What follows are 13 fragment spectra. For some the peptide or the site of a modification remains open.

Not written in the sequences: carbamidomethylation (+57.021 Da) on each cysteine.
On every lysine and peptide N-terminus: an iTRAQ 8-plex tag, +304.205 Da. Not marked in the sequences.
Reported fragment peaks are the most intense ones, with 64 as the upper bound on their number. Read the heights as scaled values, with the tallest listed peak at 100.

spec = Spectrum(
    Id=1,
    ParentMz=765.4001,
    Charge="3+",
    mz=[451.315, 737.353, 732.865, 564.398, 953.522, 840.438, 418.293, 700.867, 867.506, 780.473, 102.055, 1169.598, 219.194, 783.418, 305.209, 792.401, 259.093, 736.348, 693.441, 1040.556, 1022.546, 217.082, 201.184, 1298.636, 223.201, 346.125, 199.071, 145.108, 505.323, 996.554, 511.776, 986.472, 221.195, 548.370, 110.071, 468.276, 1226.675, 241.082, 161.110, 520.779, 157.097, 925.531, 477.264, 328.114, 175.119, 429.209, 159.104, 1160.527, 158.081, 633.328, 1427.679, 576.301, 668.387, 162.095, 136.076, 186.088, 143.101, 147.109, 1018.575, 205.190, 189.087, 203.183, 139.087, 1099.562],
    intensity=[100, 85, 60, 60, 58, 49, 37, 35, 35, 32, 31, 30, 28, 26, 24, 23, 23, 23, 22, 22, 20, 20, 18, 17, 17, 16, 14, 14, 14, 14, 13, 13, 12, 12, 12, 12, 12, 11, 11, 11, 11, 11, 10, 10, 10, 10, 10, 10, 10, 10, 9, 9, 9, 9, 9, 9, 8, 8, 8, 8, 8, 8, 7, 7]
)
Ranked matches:
1. LSYDGLSEEQ[Deamidated]SSEIK, 85%
2. something unlisted, 15%
Monoisotopic mass: 2293.1787 Da
Bonds covered: 14 of 14
Precursor neutral mass: 2293.178 Da
Stretches of unproven order: none
Interpreted peaks:
451.315  y(1)
564.398  y(2)
953.522  b(6)
840.438  b(5)
418.293  b(1)
867.506  y(5)
780.473  y(4)
102.055  immonium E
1169.598  b(8)
783.418  b(4)
305.209  whole tag
259.093  int(EE)
693.441  y(3)
1040.556  b(7)
1022.546  b(7)-H2O
217.082  int(SE)
1298.636  b(9)
346.125  int(SEE)
199.071  int(SE-H2O)
505.323  b(2)
996.554  y(6)
241.082  int(EE-H2O)
925.531  a(6)
328.114  int(SEE-H2O)
1427.679  b(10)
668.387  b(3)
136.076  immonium Y
189.087  int(SE-CO)

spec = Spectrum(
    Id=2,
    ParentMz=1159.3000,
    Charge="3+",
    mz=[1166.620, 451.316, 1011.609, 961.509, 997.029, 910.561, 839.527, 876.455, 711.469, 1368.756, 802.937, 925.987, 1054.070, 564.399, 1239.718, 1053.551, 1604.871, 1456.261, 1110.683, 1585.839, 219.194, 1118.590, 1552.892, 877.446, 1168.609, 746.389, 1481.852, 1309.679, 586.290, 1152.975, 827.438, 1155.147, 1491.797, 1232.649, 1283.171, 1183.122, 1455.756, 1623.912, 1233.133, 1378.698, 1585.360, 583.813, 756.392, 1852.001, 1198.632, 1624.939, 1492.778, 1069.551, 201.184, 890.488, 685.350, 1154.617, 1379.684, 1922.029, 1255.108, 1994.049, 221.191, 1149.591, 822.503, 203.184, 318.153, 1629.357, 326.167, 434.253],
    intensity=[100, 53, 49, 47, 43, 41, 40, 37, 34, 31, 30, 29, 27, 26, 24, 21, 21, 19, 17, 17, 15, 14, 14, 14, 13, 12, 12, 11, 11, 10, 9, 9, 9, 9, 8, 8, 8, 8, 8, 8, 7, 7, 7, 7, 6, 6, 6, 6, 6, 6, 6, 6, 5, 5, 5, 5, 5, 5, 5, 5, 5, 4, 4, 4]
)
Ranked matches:
1. EVLDEYLPDLIM[Oxidation]VAALEEVTAQFLK as its M+2 isotope, 99%
Monoisotopic mass: 3472.8876 Da
Bonds covered: 19 of 24
Precursor neutral mass: 3474.878 Da (M+2 peak)
Stretches of unproven order: V2-E5, P8-D9, M12-V13
Interpreted peaks:
1166.620  b(7)
451.316  y(1)
1011.609  y(6)
910.561  y(5)
839.527  y(4)
711.469  y(3)
1368.756  y(9)
564.399  y(2)
1239.718  y(8)
1053.551  b(6)
1604.871  b(11)
1110.683  y(7)
1552.892  y(11)
1481.852  y(10)
586.290  int(PDLIM[Oxidation])
1152.975  p-NH3^3
1491.797  b(10)
1623.912  y(12)
1378.698  b(9)
1852.001  y(14)-H2O
890.488  b(5)
1922.029  b(14)
822.503  y(4)-NH3
434.253  b(1)

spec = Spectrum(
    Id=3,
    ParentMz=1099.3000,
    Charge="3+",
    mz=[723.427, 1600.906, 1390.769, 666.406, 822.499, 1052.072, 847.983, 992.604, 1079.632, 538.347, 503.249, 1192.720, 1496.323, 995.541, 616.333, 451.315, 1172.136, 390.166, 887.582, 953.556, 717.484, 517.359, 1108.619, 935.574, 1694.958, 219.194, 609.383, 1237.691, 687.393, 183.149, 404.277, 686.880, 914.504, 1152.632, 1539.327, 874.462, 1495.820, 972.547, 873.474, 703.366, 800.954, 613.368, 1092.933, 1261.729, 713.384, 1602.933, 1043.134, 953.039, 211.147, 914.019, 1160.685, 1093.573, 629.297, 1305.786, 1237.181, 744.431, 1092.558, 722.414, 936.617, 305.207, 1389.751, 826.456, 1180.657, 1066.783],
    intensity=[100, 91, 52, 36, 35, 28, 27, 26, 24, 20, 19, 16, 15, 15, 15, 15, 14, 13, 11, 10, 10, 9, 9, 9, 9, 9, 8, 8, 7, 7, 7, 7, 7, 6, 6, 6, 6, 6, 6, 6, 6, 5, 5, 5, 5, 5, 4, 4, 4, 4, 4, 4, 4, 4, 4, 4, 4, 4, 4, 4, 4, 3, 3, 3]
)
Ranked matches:
1. VISLGIGDTTQ[Deamidated]PIPEYILSGLVGGASK as its M+1 isotope, 90%
Monoisotopic mass: 3293.8584 Da
Bonds covered: 19 of 26
Precursor neutral mass: 3294.878 Da (M+1 peak)
Stretches of unproven order: S3-L4, G5-I6, G7-T9, P12-I13, P14-Y16
Interpreted peaks:
723.427  y(5)
1600.906  b(13)
1390.769  b(11)
666.406  y(4)
822.499  y(6)
847.983  y(14)^2
992.604  y(8)
1079.632  y(9)
538.347  y(2)
503.249  int(IPEY)
1192.720  y(10)
616.333  int(PEYIL)
451.315  y(1)
390.166  int(PEY)
887.582  b(6)
717.484  b(4)
517.359  b(2)
935.574  y(7)
1694.958  y(14)
609.383  y(3)
404.277  b(1)
703.366  int(PEYILS)
1261.729  b(10)
713.384  int(PIPEYI)
953.039  y(16)^2
1160.685  b(9)
1305.786  y(11)
1389.751  y(25)^2

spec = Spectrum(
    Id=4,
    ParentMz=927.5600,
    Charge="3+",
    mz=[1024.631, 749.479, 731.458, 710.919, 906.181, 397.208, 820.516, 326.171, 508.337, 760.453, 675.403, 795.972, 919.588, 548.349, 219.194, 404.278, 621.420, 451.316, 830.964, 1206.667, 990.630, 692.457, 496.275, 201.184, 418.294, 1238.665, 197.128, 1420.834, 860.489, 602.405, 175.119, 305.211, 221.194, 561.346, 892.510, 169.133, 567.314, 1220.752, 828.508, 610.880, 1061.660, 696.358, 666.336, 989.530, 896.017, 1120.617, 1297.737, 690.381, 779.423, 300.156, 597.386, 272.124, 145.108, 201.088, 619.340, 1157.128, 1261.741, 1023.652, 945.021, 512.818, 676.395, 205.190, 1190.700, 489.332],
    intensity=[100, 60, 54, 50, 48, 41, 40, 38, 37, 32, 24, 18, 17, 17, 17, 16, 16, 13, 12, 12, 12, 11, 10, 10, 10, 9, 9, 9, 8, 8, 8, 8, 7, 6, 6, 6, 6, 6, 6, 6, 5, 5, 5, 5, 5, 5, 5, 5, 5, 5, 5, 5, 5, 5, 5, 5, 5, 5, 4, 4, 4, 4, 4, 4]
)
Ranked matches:
1. IALEPPVPVEAVAQ[Deamidated]AAVAGALGK, 80%
2. IALEPPVPVEAVAQAAVAGALGK as its M+1 isotope, 5%
Precursor neutral mass: 2779.658 Da
Interpreted peaks, taking the likeliest candidate:
1024.631  b(7)
749.479  y(5)
731.458  b(4)
397.208  int(PVEA)
820.516  y(6)
326.171  int(PVE)
508.337  y(2)
919.588  y(7)
621.420  y(3)
451.316  y(1)
990.630  y(8)
692.457  y(4)
496.275  int(PVEAV)
418.294  b(1)
197.128  int(PV)
1420.834  b(11)
305.211  whole tag
169.133  int(PV-CO)
567.314  int(PVEAVA)
1220.752  b(9)
828.508  b(5)
1061.660  y(9)
300.156  int(VEA)
272.124  int(AQ[Deamidated]A)
201.088  int(EA)
619.340  int(PPVPVE)
1261.741  y(11)
1190.700  y(10)
489.332  b(2)

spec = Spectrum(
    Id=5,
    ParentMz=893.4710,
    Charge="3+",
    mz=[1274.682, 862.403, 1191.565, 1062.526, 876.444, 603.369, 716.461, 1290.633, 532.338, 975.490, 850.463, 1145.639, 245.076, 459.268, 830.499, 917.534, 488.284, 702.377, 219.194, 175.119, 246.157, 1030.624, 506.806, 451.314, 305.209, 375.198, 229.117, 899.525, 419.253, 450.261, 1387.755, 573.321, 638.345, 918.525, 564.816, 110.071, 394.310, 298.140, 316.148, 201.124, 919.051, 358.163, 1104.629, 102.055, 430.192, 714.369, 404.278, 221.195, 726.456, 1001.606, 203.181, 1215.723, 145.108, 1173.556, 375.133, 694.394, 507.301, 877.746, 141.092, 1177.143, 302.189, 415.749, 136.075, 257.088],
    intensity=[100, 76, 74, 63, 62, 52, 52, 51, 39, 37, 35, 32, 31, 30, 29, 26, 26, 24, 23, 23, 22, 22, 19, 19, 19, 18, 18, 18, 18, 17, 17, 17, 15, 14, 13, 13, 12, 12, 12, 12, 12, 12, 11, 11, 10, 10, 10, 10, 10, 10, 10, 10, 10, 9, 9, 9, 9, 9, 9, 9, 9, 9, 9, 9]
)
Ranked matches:
1. NIALNSLDEIVQ[Deamidated]SLCVDIEAR as its M+1 isotope, 90%
Monoisotopic mass: 2676.3947 Da
Bonds covered: 19 of 20
Precursor neutral mass: 2677.391 Da (M+1 peak)
Stretches of unproven order: V16-D17
Interpreted peaks:
1274.682  b(9)
862.403  y(7)
1191.565  y(10)
1062.526  y(9)
603.369  b(3)
716.461  b(4)
1290.633  y(11)
532.338  b(2)
975.490  y(8)
1145.639  b(8)
245.076  int(DE)
830.499  b(5)
917.534  b(6)
488.284  y(4)
702.377  y(6)
175.119  y(1)
246.157  y(2)
1030.624  b(7)
375.198  y(3)
229.117  int(LD)
899.525  b(6)-H2O
419.253  b(1)
1387.755  b(10)
298.140  int(SLD-H2O)
316.148  int(SLD)
201.124  int(SL)
358.163  int(LDE)
102.055  immonium E
430.192  int(NSLD)
1173.556  y(10)-H2O
375.133  int(CVD)

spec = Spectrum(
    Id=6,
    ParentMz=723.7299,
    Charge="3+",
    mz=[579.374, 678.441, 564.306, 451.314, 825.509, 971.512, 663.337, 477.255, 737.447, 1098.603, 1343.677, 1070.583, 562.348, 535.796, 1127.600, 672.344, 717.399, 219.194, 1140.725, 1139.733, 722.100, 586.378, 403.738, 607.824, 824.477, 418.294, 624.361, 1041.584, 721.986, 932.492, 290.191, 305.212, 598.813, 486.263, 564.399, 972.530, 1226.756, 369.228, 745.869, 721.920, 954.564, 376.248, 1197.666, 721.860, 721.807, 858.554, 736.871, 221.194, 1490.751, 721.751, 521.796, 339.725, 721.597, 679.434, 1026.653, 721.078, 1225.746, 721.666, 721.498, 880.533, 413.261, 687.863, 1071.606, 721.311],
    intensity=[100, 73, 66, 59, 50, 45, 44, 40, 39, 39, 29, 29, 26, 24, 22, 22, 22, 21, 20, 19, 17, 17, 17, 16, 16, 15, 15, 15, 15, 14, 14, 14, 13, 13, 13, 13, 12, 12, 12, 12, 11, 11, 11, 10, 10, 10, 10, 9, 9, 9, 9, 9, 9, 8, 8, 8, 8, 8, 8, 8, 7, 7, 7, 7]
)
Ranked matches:
1. ATFISM[Oxidation]VGSEFVQK as its M+1 isotope, 99%
Monoisotopic mass: 2167.1809 Da
Bonds covered: 11 of 13
Precursor neutral mass: 2168.168 Da (M+1 peak)
Stretches of unproven order: T2-F3, S9-E10
Interpreted peaks:
579.374  y(2)
678.441  y(3)
451.314  y(1)
825.509  y(4)
971.512  b(6)
737.447  b(4)
1098.603  y(7)
1343.677  b(10)
1070.583  b(7)
562.348  y(2)-NH3
1127.600  b(8)
717.399  p-H2O^3
824.477  b(5)
624.361  b(3)
1041.584  y(6)
290.191  y(2)^2
305.212  whole tag
376.248  b(1)
1197.666  y(8)
1490.751  b(11)
339.725  y(3)^2
413.261  y(4)^2

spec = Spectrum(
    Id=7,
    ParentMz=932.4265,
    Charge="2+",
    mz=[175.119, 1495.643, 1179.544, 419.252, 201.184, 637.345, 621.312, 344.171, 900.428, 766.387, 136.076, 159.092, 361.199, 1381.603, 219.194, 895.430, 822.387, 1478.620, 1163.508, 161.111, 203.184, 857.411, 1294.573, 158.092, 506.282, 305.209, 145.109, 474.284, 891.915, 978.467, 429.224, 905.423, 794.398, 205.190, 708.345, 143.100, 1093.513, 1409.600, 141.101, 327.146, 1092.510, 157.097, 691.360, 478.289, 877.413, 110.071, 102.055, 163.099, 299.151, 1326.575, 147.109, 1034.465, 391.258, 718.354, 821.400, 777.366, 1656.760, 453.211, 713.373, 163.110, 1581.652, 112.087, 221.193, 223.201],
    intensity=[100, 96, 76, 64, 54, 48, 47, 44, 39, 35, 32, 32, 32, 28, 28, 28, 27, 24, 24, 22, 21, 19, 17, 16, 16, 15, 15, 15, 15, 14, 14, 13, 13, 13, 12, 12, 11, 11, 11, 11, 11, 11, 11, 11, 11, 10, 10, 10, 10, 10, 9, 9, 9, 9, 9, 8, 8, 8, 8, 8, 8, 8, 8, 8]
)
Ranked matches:
1. NSDSNM[Oxidation]Q[Deamidated]EYIWR, 80%
2. NSDSNM[Oxidation]QEYIWR as its M+1 isotope, 10%
Precursor neutral mass: 1862.838 Da
Interpreted peaks, taking the likeliest candidate:
175.119  y(1)
1179.544  y(9)-CH4SO
419.252  b(1)
637.345  y(4)
621.312  b(3)
344.171  y(2)-NH3
900.428  p-CH4SO^2
766.387  y(5)
136.076  immonium Y
159.092  immonium W
361.199  y(2)
1381.603  y(11)-CH4SO
895.430  y(6)
822.387  b(5)
1163.508  b(8)-CH4SO
1294.573  y(10)-CH4SO
158.092  y(1)-NH3
506.282  b(2)
474.284  y(3)
978.467  y(7)-CH4SO
905.423  b(6)-CH4SO
794.398  a(5)
708.345  b(4)
1093.513  y(8)-CH4SO M+1
1092.510  y(8)-CH4SO
478.289  a(2)
877.413  y(6)-H2O
102.055  immonium E
1326.575  b(9)-CH4SO
1034.465  b(7)-CH4SO
391.258  a(1)
112.087  immonium R-NH3

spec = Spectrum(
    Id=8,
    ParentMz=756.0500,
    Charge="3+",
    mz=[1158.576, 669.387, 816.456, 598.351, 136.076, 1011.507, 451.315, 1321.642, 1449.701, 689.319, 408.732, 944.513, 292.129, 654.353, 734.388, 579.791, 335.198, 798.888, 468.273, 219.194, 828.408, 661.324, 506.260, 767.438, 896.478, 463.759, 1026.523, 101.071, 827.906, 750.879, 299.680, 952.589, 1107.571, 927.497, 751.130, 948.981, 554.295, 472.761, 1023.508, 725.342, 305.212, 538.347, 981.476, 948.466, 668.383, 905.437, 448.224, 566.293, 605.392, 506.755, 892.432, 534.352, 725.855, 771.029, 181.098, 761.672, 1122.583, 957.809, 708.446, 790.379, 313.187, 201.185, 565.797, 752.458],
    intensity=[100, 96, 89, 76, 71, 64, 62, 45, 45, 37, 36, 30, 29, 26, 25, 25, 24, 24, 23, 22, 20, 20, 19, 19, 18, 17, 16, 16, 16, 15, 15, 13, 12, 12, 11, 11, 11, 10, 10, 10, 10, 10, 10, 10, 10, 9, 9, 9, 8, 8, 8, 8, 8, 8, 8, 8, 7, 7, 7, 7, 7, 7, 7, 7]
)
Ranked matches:
1. YWLEDFYQFAM[Oxidation]K as its M+1 isotope, 99%
Monoisotopic mass: 2264.1437 Da
Bonds covered: 11 of 11
Precursor neutral mass: 2265.128 Da (M+1 peak)
Stretches of unproven order: none
Interpreted peaks:
1158.576  b(6)
669.387  y(3)
816.456  y(4)
598.351  y(2)
136.076  immonium Y
1011.507  b(5)
451.315  y(1)
1321.642  b(7)
1449.701  b(8)
408.732  y(4)^2
944.513  y(5)
292.129  int(YQ)
654.353  b(2)
734.388  p-CH4SO^3
335.198  y(3)^2
468.273  b(1)
767.438  b(3)
896.478  b(4)
101.071  immonium Q
299.680  y(2)^2
1107.571  y(6)
927.497  y(5)-NH3
554.295  y(6)^2
472.761  y(5)^2
305.212  whole tag
605.392  y(3)-CH4SO
534.352  y(2)-CH4SO
752.458  y(4)-CH4SO

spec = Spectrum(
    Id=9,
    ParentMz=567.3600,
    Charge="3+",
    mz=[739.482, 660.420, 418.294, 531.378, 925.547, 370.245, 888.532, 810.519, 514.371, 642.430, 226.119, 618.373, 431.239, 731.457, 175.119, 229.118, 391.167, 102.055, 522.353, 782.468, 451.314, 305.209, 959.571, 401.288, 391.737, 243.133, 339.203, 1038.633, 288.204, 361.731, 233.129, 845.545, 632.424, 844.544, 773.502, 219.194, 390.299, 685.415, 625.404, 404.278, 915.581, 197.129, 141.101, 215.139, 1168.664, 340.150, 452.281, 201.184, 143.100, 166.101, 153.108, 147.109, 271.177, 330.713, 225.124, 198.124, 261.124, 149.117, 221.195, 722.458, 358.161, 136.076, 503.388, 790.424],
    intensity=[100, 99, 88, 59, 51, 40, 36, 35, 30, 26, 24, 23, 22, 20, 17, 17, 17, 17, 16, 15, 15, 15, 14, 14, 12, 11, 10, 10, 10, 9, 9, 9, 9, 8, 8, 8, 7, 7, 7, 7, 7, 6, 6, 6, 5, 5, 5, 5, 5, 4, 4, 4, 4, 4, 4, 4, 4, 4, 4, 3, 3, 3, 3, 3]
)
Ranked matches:
1. LLEIDAPQLIIR as its M+2 isotope, 99%
Monoisotopic mass: 1697.0394 Da
Bonds covered: 11 of 11
Precursor neutral mass: 1699.058 Da (M+2 peak)
Stretches of unproven order: none
Interpreted peaks:
739.482  y(6)
660.420  b(3)
418.294  b(1)
531.378  b(2)
925.547  y(8)
370.245  y(6)^2
888.532  b(5)
810.519  y(7)
514.371  y(4)
642.430  y(5)
226.119  int(PQ)
175.119  y(1)
229.118  int(ID)
102.055  immonium E
959.571  b(6)
401.288  y(3)
243.133  int(LE)
339.203  int(PQL)
1038.633  y(9)
288.204  y(2)
361.731  y(6)-NH3^2
632.424  a(3)
773.502  b(4)
390.299  a(1)
625.404  y(5)-NH3
215.139  int(LE-CO)
340.150  int(EID-H2O)
271.177  y(2)-NH3
225.124  int(LE-H2O)
198.124  int(PQ-CO)
722.458  y(6)-NH3
358.161  int(EID)
503.388  a(2)

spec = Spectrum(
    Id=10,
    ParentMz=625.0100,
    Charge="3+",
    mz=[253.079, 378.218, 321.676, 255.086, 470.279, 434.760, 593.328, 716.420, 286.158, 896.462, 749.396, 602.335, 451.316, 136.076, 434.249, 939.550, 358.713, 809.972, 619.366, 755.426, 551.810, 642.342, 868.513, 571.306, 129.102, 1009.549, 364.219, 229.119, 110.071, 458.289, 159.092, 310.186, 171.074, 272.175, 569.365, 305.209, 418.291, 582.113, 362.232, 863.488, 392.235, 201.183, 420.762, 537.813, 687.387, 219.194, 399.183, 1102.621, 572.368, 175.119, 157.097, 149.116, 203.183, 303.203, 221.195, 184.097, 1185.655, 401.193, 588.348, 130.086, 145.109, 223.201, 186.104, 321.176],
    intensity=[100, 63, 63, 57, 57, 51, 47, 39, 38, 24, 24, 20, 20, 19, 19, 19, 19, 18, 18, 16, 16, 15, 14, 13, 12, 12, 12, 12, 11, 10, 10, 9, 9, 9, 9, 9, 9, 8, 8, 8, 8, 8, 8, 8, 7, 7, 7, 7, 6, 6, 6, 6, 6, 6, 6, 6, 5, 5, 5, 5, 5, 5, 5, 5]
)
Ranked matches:
1. TLDDFLFPPHLPR as its M+1 isotope, 99%
Monoisotopic mass: 1871.0248 Da
Bonds covered: 6 of 12
Precursor neutral mass: 1872.008 Da (M+1 peak)
Stretches of unproven order: T1-D4, P9-P12
Interpreted peaks:
716.420  y(6)
896.462  b(5)
749.396  b(4)
602.335  y(5)-NH3
358.713  y(6)^2
619.366  y(5)
1009.549  b(6)
110.071  immonium H
310.186  y(5)^2
863.488  y(7)
175.119  y(1)

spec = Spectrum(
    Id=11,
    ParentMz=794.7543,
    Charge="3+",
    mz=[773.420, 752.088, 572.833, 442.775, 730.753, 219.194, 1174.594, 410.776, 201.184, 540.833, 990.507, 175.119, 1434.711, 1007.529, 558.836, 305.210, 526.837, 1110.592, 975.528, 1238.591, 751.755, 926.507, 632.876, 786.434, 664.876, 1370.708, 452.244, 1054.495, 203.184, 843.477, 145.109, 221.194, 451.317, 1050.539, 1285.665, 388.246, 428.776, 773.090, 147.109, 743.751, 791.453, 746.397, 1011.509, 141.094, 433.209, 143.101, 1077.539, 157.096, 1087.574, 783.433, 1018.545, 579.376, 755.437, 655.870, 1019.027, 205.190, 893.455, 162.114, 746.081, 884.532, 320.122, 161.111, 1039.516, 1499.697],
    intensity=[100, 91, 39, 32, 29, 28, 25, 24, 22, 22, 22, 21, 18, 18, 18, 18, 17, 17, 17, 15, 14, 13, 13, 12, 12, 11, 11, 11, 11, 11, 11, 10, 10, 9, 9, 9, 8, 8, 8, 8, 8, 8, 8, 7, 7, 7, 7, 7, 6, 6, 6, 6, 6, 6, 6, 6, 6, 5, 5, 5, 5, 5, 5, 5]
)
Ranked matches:
1. M[Oxidation]KPYPSPFLLMM[Dioxidation]DR, 20%
2. M[Oxidation]KPYPSPFLLM[Dioxidation]MDR, 20%
3. something unlisted, 60%
Precursor neutral mass: 2381.241 Da
Interpreted peaks, taking the likeliest candidate:
773.420  p-CH4SO^3
572.833  b(4)^2
442.775  b(2)^2
175.119  y(1)
305.210  whole tag
1238.591  y(10)
664.876  b(6)^2
452.244  b(1)
1054.495  y(8)
843.477  b(9)^2
655.870  b(6)-H2O^2
884.532  b(2)

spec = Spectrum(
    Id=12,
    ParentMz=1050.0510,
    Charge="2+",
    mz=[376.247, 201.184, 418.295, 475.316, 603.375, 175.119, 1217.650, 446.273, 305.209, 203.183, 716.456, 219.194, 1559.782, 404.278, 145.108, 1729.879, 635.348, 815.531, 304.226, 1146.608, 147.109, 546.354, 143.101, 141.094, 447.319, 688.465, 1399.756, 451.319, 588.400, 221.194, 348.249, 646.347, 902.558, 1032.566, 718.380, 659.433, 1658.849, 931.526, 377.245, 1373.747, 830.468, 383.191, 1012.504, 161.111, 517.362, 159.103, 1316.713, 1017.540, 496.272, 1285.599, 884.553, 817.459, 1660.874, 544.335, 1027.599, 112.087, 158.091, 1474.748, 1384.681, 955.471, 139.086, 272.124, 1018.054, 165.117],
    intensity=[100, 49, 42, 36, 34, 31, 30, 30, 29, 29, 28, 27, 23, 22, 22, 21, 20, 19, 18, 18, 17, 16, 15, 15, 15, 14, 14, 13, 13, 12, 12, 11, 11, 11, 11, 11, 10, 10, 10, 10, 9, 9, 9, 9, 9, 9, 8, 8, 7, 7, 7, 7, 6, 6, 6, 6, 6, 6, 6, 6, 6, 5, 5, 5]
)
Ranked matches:
1. AVCM[Oxidation]VANTTAIAEALSR as its M+1 isotope, 99%
Monoisotopic mass: 2097.0865 Da
Bonds covered: 12 of 16
Precursor neutral mass: 2098.087 Da (M+1 peak)
Stretches of unproven order: A10-I11, A12-E13, A14-S16
Interpreted peaks:
376.247  b(1)
475.316  b(2)
175.119  y(1)
1217.650  y(12)
446.273  y(4)
1559.782  y(15)-CH4SO
635.348  b(3)
1146.608  y(11)
447.319  a(2)
1399.756  y(14)-CH4SO
348.249  a(1)
646.347  y(6)
1032.566  y(10)
718.380  b(4)-CH4SO
1658.849  y(16)-CH4SO
931.526  y(9)
830.468  y(8)
1316.713  y(13)
112.087  immonium R-NH3
158.091  y(1)-NH3
272.124  int(AEA)

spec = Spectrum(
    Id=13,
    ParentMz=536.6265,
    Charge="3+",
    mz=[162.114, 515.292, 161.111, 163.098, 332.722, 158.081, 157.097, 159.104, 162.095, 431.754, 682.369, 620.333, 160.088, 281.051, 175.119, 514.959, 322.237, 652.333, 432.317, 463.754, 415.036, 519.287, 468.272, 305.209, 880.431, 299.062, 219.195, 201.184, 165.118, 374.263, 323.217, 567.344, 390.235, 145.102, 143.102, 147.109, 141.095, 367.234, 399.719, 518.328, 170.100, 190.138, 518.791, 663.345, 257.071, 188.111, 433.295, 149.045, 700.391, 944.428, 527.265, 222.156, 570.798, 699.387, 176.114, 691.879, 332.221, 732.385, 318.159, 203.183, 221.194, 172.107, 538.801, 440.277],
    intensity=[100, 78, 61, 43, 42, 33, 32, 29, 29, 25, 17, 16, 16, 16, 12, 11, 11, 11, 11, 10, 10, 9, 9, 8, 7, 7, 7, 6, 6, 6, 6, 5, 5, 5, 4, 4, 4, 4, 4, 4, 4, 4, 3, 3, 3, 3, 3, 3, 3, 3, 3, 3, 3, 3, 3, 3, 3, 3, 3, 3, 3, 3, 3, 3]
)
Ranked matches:
1. YVDM[Oxidation]N[Deamidated]GKR, 70%
2. something unlisted, 30%
Precursor neutral mass: 1606.858 Da
Interpreted peaks:
515.292  p-CH4SO^3
332.722  y(3)^2
431.754  y(5)-CH4SO^2
682.369  b(3)
175.119  y(1)
463.754  y(5)^2
468.272  b(1)
305.209  whole tag
880.431  b(5)-CH4SO
567.344  b(2)
390.235  y(4)^2
944.428  b(5)
570.798  y(7)^2
538.801  y(7)-CH4SO^2
440.277  a(1)

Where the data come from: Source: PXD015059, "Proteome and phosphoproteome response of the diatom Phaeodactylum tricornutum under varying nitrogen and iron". The sample comes from Phaeodactylum tricornutum. Peptides were produced with trypsin as the protease. Run on LTQ Orbitrap Velos.